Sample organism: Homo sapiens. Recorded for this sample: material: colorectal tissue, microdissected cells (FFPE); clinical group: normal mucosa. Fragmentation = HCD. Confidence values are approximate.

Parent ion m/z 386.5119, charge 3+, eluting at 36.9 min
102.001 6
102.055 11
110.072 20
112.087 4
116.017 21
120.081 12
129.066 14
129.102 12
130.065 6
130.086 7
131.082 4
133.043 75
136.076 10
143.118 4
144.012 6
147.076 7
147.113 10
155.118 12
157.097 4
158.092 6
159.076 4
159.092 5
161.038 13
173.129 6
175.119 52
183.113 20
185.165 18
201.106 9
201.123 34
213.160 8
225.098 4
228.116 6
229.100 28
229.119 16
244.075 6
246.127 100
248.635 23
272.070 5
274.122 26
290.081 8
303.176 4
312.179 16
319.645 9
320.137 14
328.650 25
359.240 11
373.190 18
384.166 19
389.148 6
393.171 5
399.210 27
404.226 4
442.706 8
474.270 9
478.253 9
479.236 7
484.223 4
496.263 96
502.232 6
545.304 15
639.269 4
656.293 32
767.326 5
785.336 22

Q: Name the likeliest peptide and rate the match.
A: C(+57.02)LVEC(+57.02)PSHR
Match probability: 99%

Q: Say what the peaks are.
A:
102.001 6 ?
102.055 11 Imm-E
110.072 20 Imm-H
112.087 4 Imm-R-NH3
116.017 21 ?
120.081 12 ?
129.066 14 ?
129.102 12 ?
130.065 6 ?
130.086 7 ?
131.082 4 ?
133.043 75 a1
136.076 10 ?
143.118 4 ?
144.012 6 ?
147.076 7 ?
147.113 10 ?
155.118 12 ?
157.097 4 ?
158.092 6 y1-NH3
159.076 4 ?
159.092 5 ?
161.038 13 ?
173.129 6 ?
175.119 52 y1
183.113 20 ?
185.165 18 internal-LV-CO
201.106 9 ?
201.123 34 internal-VE-CO
213.160 8 internal-LV
225.098 4 internal-SH
228.116 6 ?
229.100 28 ?
229.119 16 internal-VE
244.075 6 ?
246.127 100 a2
248.635 23 y4^2
272.070 5 internal-EC(+57.02)-H2O
274.122 26 b2
290.081 8 internal-EC(+57.02)
303.176 4 ?
312.179 16 y2
319.645 9 y5-H2O^2
320.137 14 y5-NH3^2
328.650 25 y5^2
359.240 11 ?
373.190 18 b3
384.166 19 y6-H2O^2
389.148 6 internal-VEC(+57.02)
393.171 5 y6^2
399.210 27 y3
404.226 4 ?
442.706 8 y7^2
474.270 9 ?
478.253 9 y4-H2O
479.236 7 y4-NH3
484.223 4 b4-H2O
496.263 96 y4
502.232 6 b4
545.304 15 ?
639.269 4 y5-NH3
656.293 32 y5
767.326 5 y6-H2O
785.336 22 y6

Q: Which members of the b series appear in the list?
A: b2, b3 and b4.